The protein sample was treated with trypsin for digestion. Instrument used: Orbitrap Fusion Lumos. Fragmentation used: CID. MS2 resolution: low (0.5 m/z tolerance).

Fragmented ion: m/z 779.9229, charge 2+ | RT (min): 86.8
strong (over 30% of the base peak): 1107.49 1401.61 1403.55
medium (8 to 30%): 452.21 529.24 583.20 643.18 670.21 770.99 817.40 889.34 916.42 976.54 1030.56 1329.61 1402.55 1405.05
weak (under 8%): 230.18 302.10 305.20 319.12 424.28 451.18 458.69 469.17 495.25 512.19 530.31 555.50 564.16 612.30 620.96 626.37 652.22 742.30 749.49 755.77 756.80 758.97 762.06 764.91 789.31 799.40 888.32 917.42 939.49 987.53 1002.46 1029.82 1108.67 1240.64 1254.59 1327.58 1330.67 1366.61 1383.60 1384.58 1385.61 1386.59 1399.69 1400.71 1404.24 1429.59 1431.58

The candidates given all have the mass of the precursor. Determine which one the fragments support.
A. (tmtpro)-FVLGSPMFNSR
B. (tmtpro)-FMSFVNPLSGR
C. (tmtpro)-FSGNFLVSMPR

B, i.e. (tmtpro)-FMSFVNPLSGR. The b and y ions that match come to 3 for A, 16 for B and 3 for C.

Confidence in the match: 0.99
Annotated peaks: 319.12 -> y3, 424.28 -> a1, 452.21 -> b1, 512.19 -> y5-17, 529.24 -> y5, 530.31 -> y5 M+1, 583.20 -> b2, 626.37 -> y6-17, 643.18 -> y6, 670.21 -> b3, 742.30 -> y7, 770.99 -> parent-18(2+), 799.40 -> b4-18, 817.40 -> b4, 889.34 -> y8, 916.42 -> b5, 917.42 -> b5 M+1, 976.54 -> y9, 1002.46 -> a6, 1030.56 -> b6, 1107.49 -> y10, 1108.67 -> y10 M+1, 1240.64 -> b8